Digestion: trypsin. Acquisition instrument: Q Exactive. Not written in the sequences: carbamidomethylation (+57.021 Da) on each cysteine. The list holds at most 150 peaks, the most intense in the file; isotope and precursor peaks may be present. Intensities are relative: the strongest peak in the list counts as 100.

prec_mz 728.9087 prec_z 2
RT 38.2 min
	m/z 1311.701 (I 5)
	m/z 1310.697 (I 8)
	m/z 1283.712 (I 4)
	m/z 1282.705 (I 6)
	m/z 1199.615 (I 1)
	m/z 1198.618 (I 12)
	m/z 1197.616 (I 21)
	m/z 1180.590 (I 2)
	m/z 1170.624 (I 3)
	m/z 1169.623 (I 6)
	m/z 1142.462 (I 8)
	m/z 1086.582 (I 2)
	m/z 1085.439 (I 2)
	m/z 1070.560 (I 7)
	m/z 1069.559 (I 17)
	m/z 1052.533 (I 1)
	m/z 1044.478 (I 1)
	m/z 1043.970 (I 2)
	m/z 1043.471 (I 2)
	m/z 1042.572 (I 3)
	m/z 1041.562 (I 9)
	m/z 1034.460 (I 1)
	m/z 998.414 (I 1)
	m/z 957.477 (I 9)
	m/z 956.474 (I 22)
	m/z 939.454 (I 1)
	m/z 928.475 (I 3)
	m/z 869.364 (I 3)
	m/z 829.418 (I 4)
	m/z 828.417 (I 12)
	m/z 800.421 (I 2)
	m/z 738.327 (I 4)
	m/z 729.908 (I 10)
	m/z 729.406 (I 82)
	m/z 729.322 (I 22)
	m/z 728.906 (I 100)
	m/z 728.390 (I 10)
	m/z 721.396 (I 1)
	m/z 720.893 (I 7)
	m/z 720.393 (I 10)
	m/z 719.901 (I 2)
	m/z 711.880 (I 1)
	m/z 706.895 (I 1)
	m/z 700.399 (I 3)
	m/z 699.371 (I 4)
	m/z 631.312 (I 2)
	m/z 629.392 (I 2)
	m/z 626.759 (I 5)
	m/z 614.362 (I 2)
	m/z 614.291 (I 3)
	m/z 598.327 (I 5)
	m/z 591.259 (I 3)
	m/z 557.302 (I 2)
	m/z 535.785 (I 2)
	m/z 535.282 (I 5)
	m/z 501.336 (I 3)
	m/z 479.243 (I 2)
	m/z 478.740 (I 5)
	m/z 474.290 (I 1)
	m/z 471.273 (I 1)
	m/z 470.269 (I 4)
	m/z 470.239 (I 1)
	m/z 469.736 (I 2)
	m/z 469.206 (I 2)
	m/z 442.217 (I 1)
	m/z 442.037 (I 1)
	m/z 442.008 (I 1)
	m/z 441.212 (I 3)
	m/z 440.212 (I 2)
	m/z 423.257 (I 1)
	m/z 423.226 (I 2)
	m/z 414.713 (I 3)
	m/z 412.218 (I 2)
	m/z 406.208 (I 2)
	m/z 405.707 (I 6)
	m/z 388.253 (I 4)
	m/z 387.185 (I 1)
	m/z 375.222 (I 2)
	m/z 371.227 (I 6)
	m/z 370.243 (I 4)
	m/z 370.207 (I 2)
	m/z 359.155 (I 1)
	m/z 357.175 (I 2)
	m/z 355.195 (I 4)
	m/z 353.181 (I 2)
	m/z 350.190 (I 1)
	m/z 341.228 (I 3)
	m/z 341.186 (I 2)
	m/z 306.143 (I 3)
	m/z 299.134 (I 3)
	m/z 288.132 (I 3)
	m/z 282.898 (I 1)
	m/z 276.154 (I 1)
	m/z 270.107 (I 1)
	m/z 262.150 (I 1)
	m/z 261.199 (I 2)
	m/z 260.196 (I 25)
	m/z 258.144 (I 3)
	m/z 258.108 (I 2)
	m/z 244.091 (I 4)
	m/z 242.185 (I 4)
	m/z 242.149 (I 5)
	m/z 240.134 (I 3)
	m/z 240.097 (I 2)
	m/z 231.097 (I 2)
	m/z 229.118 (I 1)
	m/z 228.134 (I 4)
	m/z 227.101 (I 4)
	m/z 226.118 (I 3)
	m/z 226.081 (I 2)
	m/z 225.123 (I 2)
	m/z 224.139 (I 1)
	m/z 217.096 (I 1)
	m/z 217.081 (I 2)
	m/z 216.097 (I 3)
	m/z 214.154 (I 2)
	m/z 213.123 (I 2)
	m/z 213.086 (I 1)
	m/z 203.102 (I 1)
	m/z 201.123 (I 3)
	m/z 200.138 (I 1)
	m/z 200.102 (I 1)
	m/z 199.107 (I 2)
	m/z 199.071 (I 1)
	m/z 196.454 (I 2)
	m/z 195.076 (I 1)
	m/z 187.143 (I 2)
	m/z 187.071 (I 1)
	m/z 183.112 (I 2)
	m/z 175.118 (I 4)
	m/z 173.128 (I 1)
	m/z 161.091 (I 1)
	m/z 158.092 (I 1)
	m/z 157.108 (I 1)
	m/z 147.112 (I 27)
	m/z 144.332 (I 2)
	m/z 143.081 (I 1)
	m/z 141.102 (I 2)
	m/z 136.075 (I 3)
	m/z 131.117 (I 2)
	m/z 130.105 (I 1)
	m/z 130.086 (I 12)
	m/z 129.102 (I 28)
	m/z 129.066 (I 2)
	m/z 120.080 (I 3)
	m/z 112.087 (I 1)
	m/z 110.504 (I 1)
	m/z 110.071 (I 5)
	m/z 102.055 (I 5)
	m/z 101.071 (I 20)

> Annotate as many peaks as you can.
y(1) +K 147.112 | y(2) +L 260.196 | y(3) +Q 388.253 | y(4) +L 501.336 | y(5) +Q 629.392 | b(3) +RAI 341.228 | b(4) +E 470.269 | b(5) +Q 598.327 | b(6) +T 699.371 | b(6)++ 350.190 | b(7) +E 828.417 | b(7)++ 414.713 | b(8) +Q 956.474 | b(8)++ 478.740 | b(9) +L 1069.559 | b(9)++ 535.282 | b(10) +Q 1197.616 | b(11) +L 1310.697 | y(1)-H2O 129.102 | y(1)-NH3 130.086 | y(2)-H2O 242.185 | y(3)-H2O 370.243 | y(3)-NH3 371.227 | b(6)-H2O++ 341.186 | b(7)-H2O++ 405.707 | b(8)-NH3 939.454 | b(8)-H2O++ 469.736 | b(9)-NH3 1052.533 | b(10)-NH3 1180.590 | a(7) 800.421 | a(8) 928.475 | a(9) 1041.562 | a(10) 1169.623 | a(11) 1282.705 | precursor-H2O++ 719.901 | precursor-NH3++ 720.393 | precursor++ 728.906 | internal TE-CO 203.102 | internal TE-H2O 213.086 | internal QL-CO 214.154 | internal TE 231.097 | internal EQ-H2O 240.097 | internal QL 242.149 | internal EQ 258.108 | internal EQT 359.155 | internal QLQ 370.207 | imm Q 101.071 | imm E 102.055 | imm R-NH3 112.087 | y(1)-H2O 13C 130.105 | y(2) 13C 261.199 | b(7)-H2O++ 13C 406.208 | b(8)-H2O++ 13C 470.239 | b(4) 13C 471.273 | b(8)++ 13C 479.243 | b(9)++ 13C 535.785 | precursor-NH3++ 13C 720.893 | precursor-NH3++ 13C2 721.396 | precursor++ 13C 729.406 | precursor++ 13C2 729.908 | b(7) 13C 829.418 | b(8) 13C 957.477 | a(9) 13C 1042.572 | b(9) 13C 1070.560 | a(10) 13C 1170.624 | b(10) 13C 1198.618 | b(10) 13C2 1199.615 | a(11) 13C 1283.712 | b(11) 13C 1311.701

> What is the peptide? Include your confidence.
RAIEQTEQLQLK
P(correct): 0.99
Competing matches: none close
Probable co-eluting peptide: TSQGSEMFGEEEK, 2+, precursor 729.81. Ions: y(2) 276.154 | y(5) 591.259 | y(6) 738.327 | y(7) 869.364 | y(8) 998.414 | y(9) 1085.439 | y(10) 1142.462